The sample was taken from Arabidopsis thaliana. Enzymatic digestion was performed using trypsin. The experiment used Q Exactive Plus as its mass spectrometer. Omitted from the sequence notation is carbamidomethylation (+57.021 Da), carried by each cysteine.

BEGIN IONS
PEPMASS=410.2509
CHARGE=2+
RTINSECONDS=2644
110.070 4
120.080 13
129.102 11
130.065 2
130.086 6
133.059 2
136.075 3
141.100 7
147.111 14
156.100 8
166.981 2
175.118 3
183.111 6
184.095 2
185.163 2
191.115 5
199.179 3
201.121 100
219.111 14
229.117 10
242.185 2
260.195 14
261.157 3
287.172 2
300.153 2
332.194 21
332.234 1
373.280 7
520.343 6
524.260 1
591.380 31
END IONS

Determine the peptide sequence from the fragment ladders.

With a charge of 2+, the precursor at m/z 410.2509 amounts to 818.487 Da as a neutral molecule.

Here is the y series, read from the C-terminus and starting from water plus a proton (19.018):
y1 147.111: +128.093 = K
y2 260.195: +113.084 = L/I
y3 373.280: +113.085 = L/I
y4 520.343: +147.063 = F
y5 591.380: +71.037 = A
From: last y ion; to: whole peptide (MH+); difference: 228.11 = maybe D + L/I, or E + V; order not shown

b fragments, read from the N-terminus, starting with one proton (1.007):
b2 229.117: +228.110 = maybe D + L/I, or E + V, or M + P; order not shown
b3 300.153: +71.036 = A

Sequence with mass gaps: <gap 228.110>AFLLK. Mass does not tell L from I, so L stands for either.

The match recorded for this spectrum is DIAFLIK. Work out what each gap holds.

228.110 = DI (calculated 228.111)
Its calculated mass is 818.490 Da, and the precursor gives 818.487.

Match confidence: very high, 98%
Identified fragments:
120.080: imm(F)
129.102: y1-H2O
130.086: y1-NH3
147.111: y1
191.115: int(AF-CO)
201.121: a2
219.111: int(AF)
229.117: b2
242.185: y2-H2O
260.195: y2
261.157: int(FL)
300.153: b3
332.194: int(IAF)
373.280: y3
520.343: y4
591.380: y5